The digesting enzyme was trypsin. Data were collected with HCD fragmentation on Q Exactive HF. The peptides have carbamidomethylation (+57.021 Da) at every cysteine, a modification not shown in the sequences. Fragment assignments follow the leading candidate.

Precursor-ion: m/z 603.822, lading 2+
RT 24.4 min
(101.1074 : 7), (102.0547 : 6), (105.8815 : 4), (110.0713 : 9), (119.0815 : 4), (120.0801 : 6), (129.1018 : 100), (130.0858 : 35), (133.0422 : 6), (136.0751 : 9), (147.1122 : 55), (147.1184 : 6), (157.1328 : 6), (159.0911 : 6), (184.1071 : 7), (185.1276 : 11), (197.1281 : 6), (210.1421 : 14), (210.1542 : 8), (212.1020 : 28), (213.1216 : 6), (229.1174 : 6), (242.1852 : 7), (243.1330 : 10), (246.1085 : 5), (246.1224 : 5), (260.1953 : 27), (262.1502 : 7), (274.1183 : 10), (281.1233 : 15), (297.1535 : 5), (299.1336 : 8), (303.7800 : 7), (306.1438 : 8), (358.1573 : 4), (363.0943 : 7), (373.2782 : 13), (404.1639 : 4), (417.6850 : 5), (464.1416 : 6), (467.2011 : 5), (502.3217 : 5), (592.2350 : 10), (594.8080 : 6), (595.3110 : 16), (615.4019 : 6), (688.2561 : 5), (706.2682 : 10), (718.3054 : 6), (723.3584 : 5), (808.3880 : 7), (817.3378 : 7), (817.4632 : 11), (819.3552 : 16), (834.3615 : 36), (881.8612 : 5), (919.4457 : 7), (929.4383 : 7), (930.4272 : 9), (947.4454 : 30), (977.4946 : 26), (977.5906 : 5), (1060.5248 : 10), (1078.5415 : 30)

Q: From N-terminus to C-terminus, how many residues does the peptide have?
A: 10 residues in total.

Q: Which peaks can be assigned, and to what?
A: [(147.11, "y1 +K"), (260.20, "y2 +I"), (373.28, "y3 +I"), (502.32, "y4 +E"), (615.40, "y5 +L"), (817.46, "y7 +SD"), (977.49, "y8 +C"), (1078.54, "y9 +T"), (592.24, "b5"), (834.36, "b7 +LE"), (417.69, "b7^2"), (947.45, "b8 +I"), (1060.52, "b9 +I"), (129.10, "y1-H2O"), (130.09, "y1-NH3"), (242.19, "y2-H2O"), (213.12, "b2-NH3"), (817.34, "b7-NH3"), (929.44, "b8-H2O"), (930.43, "b8-NH3"), (101.11, "a1"), (919.45, "a8"), (595.31, "parent-NH3^2"), (229.12, "int(DL)"), (243.13, "int(LE)"), (358.16, "int(DLE)"), (363.09, "int(CSD)"), (464.14, "int(TCSD)"), (102.05, "imm E"), (133.04, "imm C(cam)")]

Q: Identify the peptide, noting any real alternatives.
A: KTCSDLEIIK
Certainty: almost certain

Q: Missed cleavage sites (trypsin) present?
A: 1 altogether: after K1.

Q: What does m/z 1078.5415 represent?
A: Ion y9 is the peak at m/z 1078.5415: the last 9 residues (TCSDLEIIK), charge 1+.

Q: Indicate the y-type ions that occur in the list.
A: y1, y2, y3, y4, y5, y7, y8 and y9.

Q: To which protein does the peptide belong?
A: Myosin heavy chain, striated muscle-like isoform X1 (LOC116299520, A0A6P8IE54, Actinia tenebrosa), residues 1258 to 1267.